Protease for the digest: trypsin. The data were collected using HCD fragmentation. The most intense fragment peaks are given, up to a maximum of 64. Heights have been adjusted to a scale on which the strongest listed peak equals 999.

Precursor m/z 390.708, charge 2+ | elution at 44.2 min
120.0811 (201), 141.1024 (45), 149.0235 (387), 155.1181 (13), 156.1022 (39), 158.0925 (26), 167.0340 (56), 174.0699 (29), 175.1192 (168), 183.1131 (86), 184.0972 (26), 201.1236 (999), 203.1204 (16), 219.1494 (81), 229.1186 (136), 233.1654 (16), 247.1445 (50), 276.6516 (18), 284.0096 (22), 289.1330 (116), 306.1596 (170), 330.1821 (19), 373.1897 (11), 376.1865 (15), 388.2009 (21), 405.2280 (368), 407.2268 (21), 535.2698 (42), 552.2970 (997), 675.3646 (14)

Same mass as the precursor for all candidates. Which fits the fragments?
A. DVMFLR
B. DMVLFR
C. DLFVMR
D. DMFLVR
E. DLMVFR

Final answer: C, DLFVMR.

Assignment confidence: 90%
Peak assignments:
| m/z | ion |
|---|---|
| 120.0811 | F immonium |
| 158.0925 | y1-NH3 |
| 175.1192 | y1 |
| 201.1236 | a2 |
| 219.1494 | internal FV-CO |
| 229.1186 | b2 |
| 247.1445 | internal FV |
| 276.6516 | y4²⁺ |
| 289.1330 | y2-NH3 |
| 306.1596 | y2 |
| 376.1865 | b3 |
| 388.2009 | y3-NH3 |
| 405.2280 | y3 |
| 535.2698 | y4-NH3 |
| 552.2970 | y4 |